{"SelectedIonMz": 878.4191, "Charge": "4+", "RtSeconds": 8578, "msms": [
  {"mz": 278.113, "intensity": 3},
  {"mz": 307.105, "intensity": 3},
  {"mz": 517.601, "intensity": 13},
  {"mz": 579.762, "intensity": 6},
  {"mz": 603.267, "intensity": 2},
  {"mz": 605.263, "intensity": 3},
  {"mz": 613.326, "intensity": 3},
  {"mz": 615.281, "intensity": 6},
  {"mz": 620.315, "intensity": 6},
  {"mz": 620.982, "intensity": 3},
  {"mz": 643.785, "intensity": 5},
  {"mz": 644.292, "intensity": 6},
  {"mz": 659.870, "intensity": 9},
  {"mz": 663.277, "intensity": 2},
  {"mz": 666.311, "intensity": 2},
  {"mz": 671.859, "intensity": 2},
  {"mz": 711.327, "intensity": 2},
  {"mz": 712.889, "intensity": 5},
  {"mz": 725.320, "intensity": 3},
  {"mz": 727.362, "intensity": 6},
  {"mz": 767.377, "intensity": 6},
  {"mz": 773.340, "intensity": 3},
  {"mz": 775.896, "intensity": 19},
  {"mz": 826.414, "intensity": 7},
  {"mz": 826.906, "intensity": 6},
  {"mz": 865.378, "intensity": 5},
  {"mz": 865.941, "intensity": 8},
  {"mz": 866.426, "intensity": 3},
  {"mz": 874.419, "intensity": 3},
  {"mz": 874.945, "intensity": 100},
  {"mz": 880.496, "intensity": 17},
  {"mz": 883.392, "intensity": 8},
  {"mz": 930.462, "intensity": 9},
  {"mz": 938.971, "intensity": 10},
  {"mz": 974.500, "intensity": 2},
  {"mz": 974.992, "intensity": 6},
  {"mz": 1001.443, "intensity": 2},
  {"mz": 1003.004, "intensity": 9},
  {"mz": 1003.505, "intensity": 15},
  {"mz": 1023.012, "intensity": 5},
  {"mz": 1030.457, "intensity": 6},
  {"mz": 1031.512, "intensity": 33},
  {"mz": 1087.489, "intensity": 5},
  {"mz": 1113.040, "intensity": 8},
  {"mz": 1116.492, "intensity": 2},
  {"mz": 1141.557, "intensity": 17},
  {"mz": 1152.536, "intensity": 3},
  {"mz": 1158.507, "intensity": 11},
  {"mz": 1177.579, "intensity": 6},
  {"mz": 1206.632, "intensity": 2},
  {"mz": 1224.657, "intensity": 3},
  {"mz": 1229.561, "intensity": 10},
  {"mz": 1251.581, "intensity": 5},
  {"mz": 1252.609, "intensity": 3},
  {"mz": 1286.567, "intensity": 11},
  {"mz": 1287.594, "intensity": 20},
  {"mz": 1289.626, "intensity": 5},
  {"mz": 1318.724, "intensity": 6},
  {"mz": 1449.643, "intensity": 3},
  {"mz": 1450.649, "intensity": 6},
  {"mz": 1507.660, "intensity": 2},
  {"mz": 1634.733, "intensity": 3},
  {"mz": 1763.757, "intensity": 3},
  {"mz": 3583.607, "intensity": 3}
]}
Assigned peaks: y10^2+ (613.326); y12^2+ (727.362); y13^2+ (775.896); y13^3+ (517.601); y14^2+ (826.414); y15^2+ (874.945); y16^2+ (938.971); y17^2+ (974.500); y18^2+ (1003.004); y19^2+ (1031.512); y20^2+ (1113.040); y21^2+ (1141.557); b8 (725.320); b10 (883.392); b11 (1030.457); b12 (1087.489); b13 (1158.507); b13^2+ (579.762); b14 (1229.561); b14^2+ (615.281); b15 (1286.567); b15^2+ (643.785); b16 (1449.643); b19 (1634.733); y13-17^2+ (767.377); y15-18^2+ (865.941); y15-17^2+ (866.426); y16-17^2+ (930.462); y19-17^2+ (1023.012); b10-18 (865.378); b18-18^2+ (773.340); internal-GYG (278.113); b15^2+ isotope (644.292); y18^2+ isotope (1003.505)
Possible peptides:
#1 LSSAHN[+0.9840]GGSAFGAAGYGGAQPTPPMPTRPVSFHER: probable
Molecular formula: C153H228N46O48S | Explained intensity: 72% | Cleavages seen: 16 of 34 | Protein match: Plakophilin-3 (PKP3, Q9Y446) | Protein positions: 133-167 | Stretches of unproven order: L1-G8, S9-A10, P24-M25, P26-R35

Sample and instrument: Source species: Homo sapiens. Experimental condition: strain: K562; treatment: none (nuclear proteome); extract: nuclear extract, FASP digest; method: label-free, SAX fractionation; fraction: SAX pH 8. Digestion protease: trypsin. The fragmentation method was HCD.